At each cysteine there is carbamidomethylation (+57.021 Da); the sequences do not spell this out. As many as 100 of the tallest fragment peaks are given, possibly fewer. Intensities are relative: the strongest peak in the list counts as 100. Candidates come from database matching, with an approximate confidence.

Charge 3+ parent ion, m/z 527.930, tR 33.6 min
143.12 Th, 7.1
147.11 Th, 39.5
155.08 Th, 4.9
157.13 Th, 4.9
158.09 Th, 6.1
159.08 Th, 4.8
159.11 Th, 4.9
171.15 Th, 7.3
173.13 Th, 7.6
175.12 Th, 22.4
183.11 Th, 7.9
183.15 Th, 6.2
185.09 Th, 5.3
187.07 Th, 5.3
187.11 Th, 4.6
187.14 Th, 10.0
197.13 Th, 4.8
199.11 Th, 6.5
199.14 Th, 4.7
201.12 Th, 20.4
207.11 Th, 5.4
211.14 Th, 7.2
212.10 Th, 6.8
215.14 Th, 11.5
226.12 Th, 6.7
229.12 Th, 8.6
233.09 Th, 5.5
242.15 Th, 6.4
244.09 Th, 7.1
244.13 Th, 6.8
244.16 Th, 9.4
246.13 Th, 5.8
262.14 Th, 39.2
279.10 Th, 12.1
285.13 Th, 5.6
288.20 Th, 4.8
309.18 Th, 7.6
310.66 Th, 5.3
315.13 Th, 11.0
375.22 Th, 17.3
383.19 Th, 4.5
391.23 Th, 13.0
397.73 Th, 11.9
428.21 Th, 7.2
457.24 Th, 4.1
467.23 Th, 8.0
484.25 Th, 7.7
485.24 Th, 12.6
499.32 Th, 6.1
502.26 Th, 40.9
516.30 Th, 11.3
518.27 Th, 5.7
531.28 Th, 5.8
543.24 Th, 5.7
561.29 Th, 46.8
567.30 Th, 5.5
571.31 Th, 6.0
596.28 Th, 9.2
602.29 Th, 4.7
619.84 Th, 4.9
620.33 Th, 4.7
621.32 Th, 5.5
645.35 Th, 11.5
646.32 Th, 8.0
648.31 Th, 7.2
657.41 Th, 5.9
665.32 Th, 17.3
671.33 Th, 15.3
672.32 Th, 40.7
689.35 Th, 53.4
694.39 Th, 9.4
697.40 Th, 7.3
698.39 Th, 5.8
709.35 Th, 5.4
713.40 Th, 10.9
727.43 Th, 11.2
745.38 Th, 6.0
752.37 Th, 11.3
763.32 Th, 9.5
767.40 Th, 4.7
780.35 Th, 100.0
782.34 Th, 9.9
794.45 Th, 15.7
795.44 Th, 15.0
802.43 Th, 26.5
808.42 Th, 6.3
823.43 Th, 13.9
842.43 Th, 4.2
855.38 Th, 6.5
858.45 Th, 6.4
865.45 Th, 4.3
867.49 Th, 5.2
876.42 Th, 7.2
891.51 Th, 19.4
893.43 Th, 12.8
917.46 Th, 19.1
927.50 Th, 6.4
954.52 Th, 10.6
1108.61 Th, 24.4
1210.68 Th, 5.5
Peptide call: KTGSQYDIQDAIDK
Reliability: 0.99
Formula: C67H108N18O26
Intensity explained: 52%
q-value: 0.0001
From protein: Desmoplakin (DSP, P15924)
Position in protein: 2523-2536
Organism: Homo sapiens
Precursor neutral mass: 1580.768 Da
Peak identities: 147.11 -> y1 | 159.08 -> internal TG | 187.07 -> internal DA | 201.12 -> internal DI-CO | 229.12 -> internal DI | 242.15 -> internal IQ | 244.09 -> internal QD | 244.13 -> y2-H2O | 262.14 -> y2 | 279.10 -> internal YD | 315.13 -> internal QDA | 375.22 -> y3 | 428.21 -> internal IQDA | 484.25 -> b5-H2O | 485.24 -> b5-NH3 | 502.26 -> b5 | 561.29 -> y5 | 596.28 -> y10-NH3++ | 648.31 -> y11++ | 665.32 -> b6 | 671.33 -> y6-H2O | 672.32 -> y6-NH3 | 689.35 -> y6 | 763.32 -> b7-NH3 | 780.35 -> b7 | 802.43 -> y7 | 893.43 -> b8 | 917.46 -> y8

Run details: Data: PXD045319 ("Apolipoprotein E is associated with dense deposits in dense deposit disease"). The sample was prepared from Homo sapiens. Recorded for this sample: material: laser-microdissected glomeruli (FFPE kidney biopsy); clinical group: dense deposit disease. The enzyme used for digestion was trypsin.